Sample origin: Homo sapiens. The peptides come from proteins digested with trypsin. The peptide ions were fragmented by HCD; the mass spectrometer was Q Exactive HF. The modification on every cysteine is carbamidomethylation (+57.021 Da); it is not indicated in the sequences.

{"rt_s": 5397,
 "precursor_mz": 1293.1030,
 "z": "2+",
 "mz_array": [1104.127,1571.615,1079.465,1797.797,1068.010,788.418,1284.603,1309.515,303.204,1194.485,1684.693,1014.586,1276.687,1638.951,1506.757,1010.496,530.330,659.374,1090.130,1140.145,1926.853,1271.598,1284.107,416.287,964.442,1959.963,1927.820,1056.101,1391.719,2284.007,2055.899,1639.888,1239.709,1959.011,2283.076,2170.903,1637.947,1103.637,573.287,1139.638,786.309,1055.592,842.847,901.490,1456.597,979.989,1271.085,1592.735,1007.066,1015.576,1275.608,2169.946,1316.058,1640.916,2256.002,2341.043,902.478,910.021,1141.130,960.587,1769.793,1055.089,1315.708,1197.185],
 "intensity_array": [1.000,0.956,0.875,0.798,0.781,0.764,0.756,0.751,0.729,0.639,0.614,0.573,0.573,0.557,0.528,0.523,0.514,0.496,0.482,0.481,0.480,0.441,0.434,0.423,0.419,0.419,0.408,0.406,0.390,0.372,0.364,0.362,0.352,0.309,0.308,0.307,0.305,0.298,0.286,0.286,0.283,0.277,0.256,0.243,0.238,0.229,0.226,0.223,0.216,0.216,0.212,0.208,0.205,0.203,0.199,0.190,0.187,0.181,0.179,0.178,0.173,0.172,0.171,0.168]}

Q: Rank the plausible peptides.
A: TSFDDRLEDDDFDLIEENLGVK [confident]

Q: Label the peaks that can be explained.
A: y3+ = 303.204 | y4+ = 416.287 | y5+ = 530.330 | y6+ = 659.374 | b13++ = 786.309 | y7+ = 788.418 | b14++ = 842.847 | y8+ = 901.490 | b8+ = 964.442 | y17++ = 1010.496 | y9+ = 1014.586 | y18++ = 1068.010 | b9+ = 1079.465 | b10+ = 1194.485 | y11+ = 1276.687 | prec-H2O++ = 1284.107 | prec-NH3++ = 1284.603 | b11+ = 1309.515 | y12+ = 1391.719 | b12+ = 1456.597 | y13+ = 1506.757 | b13+ = 1571.615 | b14+ = 1684.693 | a15+ = 1769.793 | b15+ = 1797.797 | b16+ = 1926.853 | b17+ = 2055.899 | b18+ = 2169.946

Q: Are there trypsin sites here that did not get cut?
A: 1 skipped, after R6.

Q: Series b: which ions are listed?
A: b8, b9, b10, b11, b12, b13, b14, b15, b16, b17 and b18.

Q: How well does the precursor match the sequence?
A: The calculated value is m/z 1293.0981, and the resulting error is +3.8 ppm.

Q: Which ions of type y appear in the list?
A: y3, y4, y5, y6, y7, y8, y9, y11, y12, y13, y17 and y18.